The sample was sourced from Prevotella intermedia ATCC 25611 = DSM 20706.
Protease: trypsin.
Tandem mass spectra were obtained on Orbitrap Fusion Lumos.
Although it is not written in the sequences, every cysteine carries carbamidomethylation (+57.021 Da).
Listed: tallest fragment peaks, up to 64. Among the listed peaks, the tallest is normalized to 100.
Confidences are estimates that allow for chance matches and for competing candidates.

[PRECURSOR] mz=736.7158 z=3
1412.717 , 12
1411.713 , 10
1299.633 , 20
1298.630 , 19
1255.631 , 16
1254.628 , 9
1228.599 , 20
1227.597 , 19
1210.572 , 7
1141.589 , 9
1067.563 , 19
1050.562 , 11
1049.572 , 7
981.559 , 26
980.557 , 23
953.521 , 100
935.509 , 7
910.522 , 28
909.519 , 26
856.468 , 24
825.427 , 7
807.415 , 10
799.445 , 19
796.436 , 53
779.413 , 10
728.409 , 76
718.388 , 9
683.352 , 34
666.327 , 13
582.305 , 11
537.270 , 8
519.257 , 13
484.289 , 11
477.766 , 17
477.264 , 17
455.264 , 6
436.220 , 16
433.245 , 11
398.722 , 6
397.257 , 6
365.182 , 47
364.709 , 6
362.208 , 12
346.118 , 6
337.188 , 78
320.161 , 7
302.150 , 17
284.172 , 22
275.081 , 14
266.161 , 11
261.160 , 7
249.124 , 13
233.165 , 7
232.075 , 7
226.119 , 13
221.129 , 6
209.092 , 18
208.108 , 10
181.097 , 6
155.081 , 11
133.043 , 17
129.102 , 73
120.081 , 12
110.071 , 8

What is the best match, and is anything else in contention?
(-17.03)-QPGVATFILACNPGAPFSLHK
Assignment confidence: 99%
Other candidates: n/a

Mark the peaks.
- immonium H, 110.071
- immonium F, 120.081
- y1-H2O, 129.102
- immonium C(cam), 133.043
- int. PG, 155.081
- a2, 181.097
- b2, 209.092
- int. TF-CO, 221.129
- int. PGA, 226.119
- int. AC, 232.075
- int. FI-CO, 233.165
- int. TF, 249.124
- int. FI, 261.160
- y2-H2O, 266.161
- int. CN, 275.081
- y2, 284.172
- int. ATF-H2O, 302.150
- int. ATF, 320.161
- a4, 337.188
- int. ACN, 346.118
- int. TFI, 362.208
- y6^2, 364.709
- b4, 365.182
- y3, 397.257
- int. ATFI, 433.245
- b5, 436.220
- y9^2, 477.264
- y9^2 13C, 477.766
- y4, 484.289
- b6-H2O, 519.257
- b6, 537.270
- int. PFSLH, 582.305
- b7-H2O, 666.327
- y6, 728.409
- b8-H2O, 779.413
- y7, 799.445
- y8, 856.468
- y9-H2O, 935.509
- y9, 953.521
- y10, 1067.563
- y11-NH3, 1210.572
- y11, 1227.597
- y11 13C, 1228.599
- y12, 1298.630
- y12 13C, 1299.633
- y13, 1411.713
- y13 13C, 1412.717

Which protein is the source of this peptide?
BACON domain-containing protein (PIOMA14_I_1839, A0A0S3ULN6), residues 199 to 219; number of other genes with the same peptide: 13.

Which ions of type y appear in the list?
y2, y3, y4, y6, y7, y8, y9, y10, y11, y12 and y13.